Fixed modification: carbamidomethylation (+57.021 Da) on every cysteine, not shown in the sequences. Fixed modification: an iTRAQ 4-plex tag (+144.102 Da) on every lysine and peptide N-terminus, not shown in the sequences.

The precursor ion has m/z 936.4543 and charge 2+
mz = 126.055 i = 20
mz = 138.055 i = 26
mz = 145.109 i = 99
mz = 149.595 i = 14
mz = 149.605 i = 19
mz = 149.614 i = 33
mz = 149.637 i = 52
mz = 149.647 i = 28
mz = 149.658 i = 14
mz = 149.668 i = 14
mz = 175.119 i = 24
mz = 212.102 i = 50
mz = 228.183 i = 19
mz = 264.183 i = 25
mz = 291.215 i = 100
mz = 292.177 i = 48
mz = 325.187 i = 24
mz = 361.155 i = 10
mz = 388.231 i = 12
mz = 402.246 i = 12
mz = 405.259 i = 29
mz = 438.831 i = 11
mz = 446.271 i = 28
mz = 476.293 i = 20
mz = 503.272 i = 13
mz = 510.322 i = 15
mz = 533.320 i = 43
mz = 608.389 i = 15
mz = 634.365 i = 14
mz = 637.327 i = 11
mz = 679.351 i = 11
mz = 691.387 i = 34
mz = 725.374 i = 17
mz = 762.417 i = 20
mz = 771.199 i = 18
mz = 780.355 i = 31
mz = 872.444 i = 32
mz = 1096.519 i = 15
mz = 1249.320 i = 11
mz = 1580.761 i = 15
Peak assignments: y1+ +K (291.215) | y2+ +N (405.259) | y3+ +A (476.293) | y4+ +G (533.320) | y5+ +T (634.365) | y6+ +G (691.387) | y7+ +A (762.417) | y10+ +SSC (1096.519) | b1+ +F (292.177) | b3+ +PN (503.272) | y2-NH3+ (388.231) | a1+ (264.183) | internal-PNL (325.187) | internal-LCS (361.155) | intact tag (145.109)
Peptide call: FPNLCSSCAGTGANK - 99%
Modified residues: only the fixed ones
Molecular formula: C72[13C]6H126N22[15N]2O25S2
Theoretical neutral mass: 1870.8909 Da
Mass error: +1.7 ppm
Explained intensity: 48%
Cleavages seen: 10 of 14
Taxon: Mus musculus
Measured neutral mass: 1870.894 Da
Order taken from the database: P2-N3, L4-C5, S6-C8

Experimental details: The sample is from Mus musculus. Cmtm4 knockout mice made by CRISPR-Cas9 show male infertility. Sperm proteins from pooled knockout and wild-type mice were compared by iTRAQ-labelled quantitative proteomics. Sample details: material: sperm; itraq mix: Cmtm4 knockout and wild type. Protein digestion was performed with trypsin. Spectra from Q Exactive.